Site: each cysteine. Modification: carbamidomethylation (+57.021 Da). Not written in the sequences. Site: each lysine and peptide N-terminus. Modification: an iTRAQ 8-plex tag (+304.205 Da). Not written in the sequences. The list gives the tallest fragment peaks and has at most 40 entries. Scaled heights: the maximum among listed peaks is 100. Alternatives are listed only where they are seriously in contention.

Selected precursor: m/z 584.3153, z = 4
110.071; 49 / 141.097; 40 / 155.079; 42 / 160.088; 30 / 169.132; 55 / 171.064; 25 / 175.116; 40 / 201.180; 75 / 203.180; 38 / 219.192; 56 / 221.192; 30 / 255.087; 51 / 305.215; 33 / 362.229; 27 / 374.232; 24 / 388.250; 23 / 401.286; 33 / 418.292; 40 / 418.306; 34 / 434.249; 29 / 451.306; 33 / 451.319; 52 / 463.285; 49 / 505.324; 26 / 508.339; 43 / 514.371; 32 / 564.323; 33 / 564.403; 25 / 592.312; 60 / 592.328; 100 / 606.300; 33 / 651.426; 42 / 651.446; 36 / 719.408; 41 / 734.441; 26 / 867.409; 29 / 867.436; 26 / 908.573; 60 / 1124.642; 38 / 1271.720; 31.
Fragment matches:
y1 +R: 175.116
y3 +IL: 401.286
y4 +I: 514.371
y5 +H: 651.426
y8 +SGI: 908.573
y10 +TD: 1124.642
y11 +F: 1271.720
b2 +TG: 463.285
b3 +E: 592.328
b6 +MSG: 867.409
a3: 564.323
imm(H): 110.071
cleaved tag: 305.215
Suggested sequence: TGEMSGPVFTDSGIHIILR
How sure: 0.99
Mods: only the fixed ones
Mass error: -1.5 ppm
Share of listed intensity explained: 36%
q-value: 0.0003
Protein: Peptidyl-prolyl cis-trans isomerase NIMA-interacting 1 (Pin1, Q9QUR7)
Residues: 145-163
Protein's organism: Mus musculus
Residues whose order the peaks leave open: T1-G2, M4-G6, P7-V8, T10-D11, S12-I14

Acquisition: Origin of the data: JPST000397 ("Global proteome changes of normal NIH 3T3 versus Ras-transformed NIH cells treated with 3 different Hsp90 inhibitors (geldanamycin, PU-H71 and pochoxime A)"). The sample originates from Mus musculus. Protease used: trypsin. Spectra from TripleTOF 5600.